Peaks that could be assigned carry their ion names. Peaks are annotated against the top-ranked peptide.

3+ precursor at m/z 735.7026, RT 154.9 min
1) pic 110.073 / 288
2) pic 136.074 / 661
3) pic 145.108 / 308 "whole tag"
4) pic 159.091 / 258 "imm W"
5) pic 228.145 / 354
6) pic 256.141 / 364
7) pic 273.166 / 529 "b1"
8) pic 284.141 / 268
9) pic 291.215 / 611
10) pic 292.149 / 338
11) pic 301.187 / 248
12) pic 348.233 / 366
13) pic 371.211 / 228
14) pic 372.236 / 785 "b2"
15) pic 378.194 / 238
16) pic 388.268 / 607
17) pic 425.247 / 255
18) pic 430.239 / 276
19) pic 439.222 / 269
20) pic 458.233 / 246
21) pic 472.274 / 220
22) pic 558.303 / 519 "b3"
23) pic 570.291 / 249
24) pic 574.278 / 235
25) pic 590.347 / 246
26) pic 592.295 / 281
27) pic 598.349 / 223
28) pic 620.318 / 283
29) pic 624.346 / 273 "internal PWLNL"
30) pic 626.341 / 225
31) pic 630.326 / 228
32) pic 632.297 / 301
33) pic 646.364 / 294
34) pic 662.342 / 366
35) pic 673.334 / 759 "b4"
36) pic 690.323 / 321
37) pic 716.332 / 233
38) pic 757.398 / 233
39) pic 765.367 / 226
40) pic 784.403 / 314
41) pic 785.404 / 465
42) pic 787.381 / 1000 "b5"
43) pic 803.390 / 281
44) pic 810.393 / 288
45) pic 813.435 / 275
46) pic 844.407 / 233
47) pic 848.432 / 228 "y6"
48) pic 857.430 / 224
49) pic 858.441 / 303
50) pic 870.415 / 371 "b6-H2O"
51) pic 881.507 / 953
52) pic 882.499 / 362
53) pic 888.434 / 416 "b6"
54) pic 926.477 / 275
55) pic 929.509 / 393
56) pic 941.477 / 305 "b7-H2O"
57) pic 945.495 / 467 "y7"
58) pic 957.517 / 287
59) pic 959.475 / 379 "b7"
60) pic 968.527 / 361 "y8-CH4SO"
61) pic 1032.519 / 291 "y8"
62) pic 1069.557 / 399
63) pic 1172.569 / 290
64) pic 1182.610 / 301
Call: (itraq4)-QVWDNTALTSPWLNLM(ox)R
Conf.: 0.95
Chemical formula: C96[13C]3H153N26[15N]O28S
Mass error: -14.1 ppm
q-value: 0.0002
Source protein: Transcriptional initiation protein Tat (DN052_12940, A0A2W1K142)
Observed mass: 2204.086 Da
Order not fixed by the main ion series: L8-T9, W12-R17

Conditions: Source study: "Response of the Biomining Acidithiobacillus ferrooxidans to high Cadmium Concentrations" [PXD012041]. The sample analysed here came from Acidithiobacillus ferrooxidans ATCC 53993. Conditions of this sample: strain: ATCC 53993; material: cells; itraq mix: control (114), adapted to 100 mM CdSO4 (115), 60 min shock in 75 mM CdSO4 (116). enzyme=trypsin. Measurements were performed with TripleTOF 5600 as the instrument.